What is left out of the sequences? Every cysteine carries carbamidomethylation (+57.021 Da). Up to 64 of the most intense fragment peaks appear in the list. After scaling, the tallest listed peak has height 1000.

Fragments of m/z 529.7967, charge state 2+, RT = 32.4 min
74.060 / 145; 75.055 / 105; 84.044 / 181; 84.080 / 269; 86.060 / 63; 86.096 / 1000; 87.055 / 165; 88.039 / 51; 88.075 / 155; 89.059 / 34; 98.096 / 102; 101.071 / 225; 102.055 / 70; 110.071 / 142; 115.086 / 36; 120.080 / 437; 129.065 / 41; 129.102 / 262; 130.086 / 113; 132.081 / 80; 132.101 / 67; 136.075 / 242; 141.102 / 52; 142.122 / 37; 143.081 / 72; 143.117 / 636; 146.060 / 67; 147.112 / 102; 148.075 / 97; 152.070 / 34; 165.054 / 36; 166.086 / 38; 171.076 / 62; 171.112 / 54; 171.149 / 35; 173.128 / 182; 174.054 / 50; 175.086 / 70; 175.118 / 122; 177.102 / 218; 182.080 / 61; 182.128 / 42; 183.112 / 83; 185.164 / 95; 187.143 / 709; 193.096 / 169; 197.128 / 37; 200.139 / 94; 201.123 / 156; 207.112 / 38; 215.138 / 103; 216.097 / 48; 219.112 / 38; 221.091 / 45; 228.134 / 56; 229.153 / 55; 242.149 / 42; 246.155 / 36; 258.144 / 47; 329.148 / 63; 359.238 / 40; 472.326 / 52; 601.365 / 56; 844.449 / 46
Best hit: TLNEEILAR (85%)
Mods: none
Formula: C45H79N13O16
Precursor mass error: +2.0 ppm
Cleavages seen: 6 of 8
Precursor neutral mass: 1057.579 Da
Termini: one end was not made by the enzyme
Peaks accounted for: 175.118 (y1), 246.155 (y2), 359.238 (y3), 472.326 (y4), 601.365 (y5), 844.449 (y7), 215.138 (b2), 197.128 (b2-H2O), 74.060 (a1), 187.143 (a2), 84.044 (immonium E-H2O), 86.096 (immonium L/I), 87.055 (immonium N), 102.055 (immonium E)

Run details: Protease used: trypsin. Fragmentation was carried out by HCD.